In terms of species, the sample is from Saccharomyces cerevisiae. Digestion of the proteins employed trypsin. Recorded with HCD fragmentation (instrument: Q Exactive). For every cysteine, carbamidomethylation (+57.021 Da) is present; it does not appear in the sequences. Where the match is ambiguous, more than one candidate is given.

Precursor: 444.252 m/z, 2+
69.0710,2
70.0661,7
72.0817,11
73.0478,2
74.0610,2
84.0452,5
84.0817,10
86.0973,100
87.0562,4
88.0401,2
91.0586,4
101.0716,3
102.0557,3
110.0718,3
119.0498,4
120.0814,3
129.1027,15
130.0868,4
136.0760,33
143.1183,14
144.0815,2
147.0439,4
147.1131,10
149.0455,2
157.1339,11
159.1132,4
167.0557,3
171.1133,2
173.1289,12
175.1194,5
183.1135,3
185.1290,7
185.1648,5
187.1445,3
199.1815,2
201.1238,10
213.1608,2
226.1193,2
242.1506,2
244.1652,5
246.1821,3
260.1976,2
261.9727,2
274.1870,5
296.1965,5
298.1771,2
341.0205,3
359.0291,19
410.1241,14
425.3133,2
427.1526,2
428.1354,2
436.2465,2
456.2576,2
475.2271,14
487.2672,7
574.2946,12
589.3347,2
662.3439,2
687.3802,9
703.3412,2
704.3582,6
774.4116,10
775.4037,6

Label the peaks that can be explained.
y1	175.12
y4	475.23
y5	574.29
y6	687.38
y7	774.41
b2	201.12
b2-H2O	183.11
b3-H2O	296.20
a2	173.13
int(LV-CO)	185.16
int(LV)	213.16
V immonium	72.08
E-H2O immonium	84.05
L/I immonium	86.10
N immonium	87.06
E immonium	102.06

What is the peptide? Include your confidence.
#1 ISLVGNER: 98%

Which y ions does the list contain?
y1, y4, y5, y6 and y7.

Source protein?
Origin recognition complex subunit 2 (ORC2, P32833), residues 50 to 57.